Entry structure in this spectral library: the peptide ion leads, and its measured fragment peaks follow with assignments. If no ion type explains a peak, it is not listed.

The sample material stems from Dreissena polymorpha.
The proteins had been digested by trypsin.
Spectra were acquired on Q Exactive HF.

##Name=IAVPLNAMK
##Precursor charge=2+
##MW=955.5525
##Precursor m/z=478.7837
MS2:
70.066;10.9% [immonium P] 72.081;41.3% [immonium V]
84.081;5.9% [immonium K-NH3] 86.097;100.0% [immonium L/I]
104.053;1.2% [immonium M] 129.102;7.6% [y1-H2O]
130.086;4.7% [y1-NH3] 147.113;9.3% [y1]
157.133;40.9% [a2] 169.133;1.3% [int VP-CO]
183.149;6.4% [int PL-CO] 185.128;98.5% [b2]
186.087;1.8% [int NA] 197.130;1.2% [int VP]
211.144;7.8% [int PL] 278.153;3.6% [y2]
284.195;1.6% [b3] 299.171;1.5% [int LNA]
317.127;1.4% [int NAM] 325.186;18.6% [int PLN]
337.188;24.9% [y6 2+] 349.189;4.3% [y3]
396.222;27.4% [int PLNA] 446.204;1.8% [y4-NH3]
463.233;13.1% [y4] 527.263;5.4% [int PLNAM]
576.319;9.9% [y5] 656.342;3.8% [y6-NH3]
673.370;61.0% [y6] 772.442;11.3% [y7]
843.472;5.3% [y8]
Posterior probability: 0.99

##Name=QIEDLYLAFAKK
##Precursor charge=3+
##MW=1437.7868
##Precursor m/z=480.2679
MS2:
101.072;2.7% [a1] 102.055;8.8% [immonium E]
120.081;21.2% [immonium F] 129.102;76.8% [y1-H2O]
130.086;6.8% [y1-NH3] 136.076;100.0% [immonium Y]
147.113;11.8% [y1] 214.155;8.9% [a2]
224.138;7.2% [b2-H2O] 225.123;9.2% [b2-NH3]
242.150;6.5% [b2] 247.160;2.8% [y4 2+]
257.197;5.4% [y2-H2O] 275.207;21.0% [y2]
332.195;10.0% [int LAF] 339.221;2.2% [y6 2+]
340.149;3.1% [int IED-H2O] 346.244;17.9% [y3]
353.180;2.4% [b3-H2O] 354.168;2.0% [b3-NH3]
358.160;8.4% [int IED] 392.182;2.0% [int DLY]
403.232;3.3% [int LAFA] 468.207;33.2% [b4-H2O]
486.217;8.1% [b4] 493.313;18.4% [y4]
564.351;40.1% [y5] 581.293;22.0% [b5-H2O]
599.306;6.3% [b5] 677.433;25.0% [y6]
744.357;14.6% [b6-H2O] 840.497;9.6% [y7]
Posterior probability: 0.99

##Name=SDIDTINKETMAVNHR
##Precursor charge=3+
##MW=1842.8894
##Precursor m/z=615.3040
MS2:
175.072;51.5% [a2] 175.119;100.0% [y1]
187.145;19.1% [int TI-CO] 201.123;26.8% [int DI-CO]
203.066;62.4% [b2] 215.140;13.1% [int TI]
217.081;24.6% [int DT] 228.134;8.9% [int IN]
229.117;31.1% [int DI] 243.144;27.4% [int NK]
312.181;18.3% [y2] 316.150;10.7% [b3]
330.166;19.5% [int IDT] 372.187;8.2% [int NKE]
409.195;7.6% [y3-NH3] 426.220;62.0% [y3]
525.291;61.7% [y4] 543.272;10.2% [y9 2+]
596.326;89.6% [y5] 600.296;24.9% [y10 2+]
645.308;31.6% [b6] 701.339;10.4% [b13-NH3 2+]
707.375;9.6% [y12 2+] 727.369;64.6% [y6]
756.364;27.0% [y13-NH3 2+] 764.876;34.8% [y13 2+]
812.905;8.5% [y14-NH3 2+] 821.419;20.2% [y14 2+]
828.416;88.8% [y7] 940.445;11.6% [y8-NH3]
957.458;97.2% [y8] 1085.547;34.0% [y9]
1099.518;7.4% [b10-H2O] 1117.531;10.7% [b10]
1199.595;40.1% [y10]
Posterior probability: 0.99

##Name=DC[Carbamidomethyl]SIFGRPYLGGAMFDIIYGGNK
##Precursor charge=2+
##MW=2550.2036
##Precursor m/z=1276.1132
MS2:
244.129;10.0% [y2-NH3] 261.157;11.2% [y2]
318.177;31.2% [y3] 375.197;68.7% [y4]
458.169;13.0% [b4-H2O] 538.261;100.0% [y5]
651.341;42.8% [y6] 764.433;28.4% [y7]
836.374;38.1% [b7] 879.447;8.7% [y8]
1209.576;12.6% [b10] 1267.596;24.4% [precursor-NH3 2+]
1394.631;13.7% [b13] 1525.689;12.8% [b14]
1672.753;14.3% [b15] 1715.827;13.1% [y16]
1787.782;87.0% [b16] 1900.892;22.8% [b17]
2013.955;33.2% [b18] 2177.023;12.9% [b19]
Posterior probability: 0.99

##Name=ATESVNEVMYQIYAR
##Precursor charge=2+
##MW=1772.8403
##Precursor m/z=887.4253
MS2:
136.075;25.3% [immonium Y] 155.082;9.7% [b2-H2O]
173.092;22.8% [b2] 175.119;38.0% [y1]
199.072;7.6% [int ES-H2O] 217.082;7.7% [int ES]
244.091;8.2% [int NE] 246.157;7.9% [y2]
284.123;22.8% [b3-H2O] 343.160;8.1% [int VNE]
371.156;28.2% [b4-H2O] 389.165;8.6% [b4]
409.220;22.4% [y3] 522.305;12.1% [y4]
650.363;19.8% [y5] 944.471;74.8% [y7]
1172.578;28.5% [y9] 1286.624;100.0% [y10]
1385.689;17.2% [y11]
Posterior probability: 0.99

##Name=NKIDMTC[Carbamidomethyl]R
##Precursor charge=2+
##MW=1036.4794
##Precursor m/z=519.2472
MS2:
84.081;37.3% [immonium K-NH3] 86.097;10.9% [immonium L/I]
87.056;4.2% [a1] 88.040;1.7% [immonium D]
104.053;1.3% [immonium M] 112.087;4.7% [immonium R-NH3]
133.043;2.9% [immonium C(cam)] 158.092;7.4% [y1-NH3]
175.119;17.6% [y1] 225.135;7.7% [b2-H2O]
226.118;48.2% [b2-NH3] 243.145;24.1% [b2]
318.123;14.0% [y2-NH3] 335.149;2.6% [y2]
338.218;6.5% [b3-H2O] 339.201;8.1% [b3-NH3]
356.229;16.1% [b3] 419.170;6.8% [y3-NH3]
436.198;9.2% [y3] 462.225;7.4% [y7 2+]
471.256;1.9% [b4] 510.734;8.7% [precursor-NH3 2+]
550.210;2.7% [y4-NH3] 567.237;55.8% [y4]
665.238;4.8% [y5-NH3] 682.264;100.0% [y5]
795.349;90.2% [y6]
Posterior probability: 0.99